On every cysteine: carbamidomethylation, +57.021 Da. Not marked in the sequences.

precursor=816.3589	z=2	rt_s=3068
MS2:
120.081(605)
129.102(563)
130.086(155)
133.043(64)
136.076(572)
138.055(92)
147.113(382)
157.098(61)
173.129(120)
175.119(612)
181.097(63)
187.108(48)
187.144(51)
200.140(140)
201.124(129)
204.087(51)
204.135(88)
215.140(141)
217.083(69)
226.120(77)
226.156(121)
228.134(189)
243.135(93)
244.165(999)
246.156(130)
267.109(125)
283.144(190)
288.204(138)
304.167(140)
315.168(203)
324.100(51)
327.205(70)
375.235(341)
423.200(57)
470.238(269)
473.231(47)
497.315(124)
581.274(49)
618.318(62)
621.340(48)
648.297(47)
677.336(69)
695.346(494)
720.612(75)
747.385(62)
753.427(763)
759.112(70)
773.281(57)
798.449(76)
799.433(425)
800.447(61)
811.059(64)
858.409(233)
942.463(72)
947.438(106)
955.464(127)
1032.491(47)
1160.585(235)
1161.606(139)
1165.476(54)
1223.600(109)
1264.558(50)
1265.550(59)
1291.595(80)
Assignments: 147.113 -> y1 +K, 204.135 -> y2 +G, 470.238 -> y4 +HE, 695.346 -> y6 +PQ, 858.409 -> y7 +Y, 1165.476 -> y9 +CM[+15.9949], 157.098 -> b2 +GV, 304.167 -> b3 +F, 130.086 -> y1-NH3, 187.108 -> y2-NH3, 315.168 -> y3-H2O, 581.274 -> y5-NH3, 677.336 -> y6-H2O, 129.102 -> a2, 120.081 -> imm F, 133.043 -> imm C(cam), 136.076 -> imm Y
Top candidate: GVFYCM[+15.9949]YPQHEGK
Estimated confidence: 0.90
Mods: oxidation on M6; Explained intensity: 36%; Bond coverage: 8 of 12; Neutral mass: 1630.703 Da; Order not shown by the fragments: G1-V2, C5-M6, P8-Q9, H10-E11

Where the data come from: The material is from Schistosoma mansoni. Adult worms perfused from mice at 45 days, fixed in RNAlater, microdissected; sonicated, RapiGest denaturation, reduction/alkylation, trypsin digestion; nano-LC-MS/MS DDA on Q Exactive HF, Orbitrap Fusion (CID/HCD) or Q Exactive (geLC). Sample conditions: material: male posterior third (back end); time: adult, 45 days after mouse infection; sex: male. Protease used: trypsin.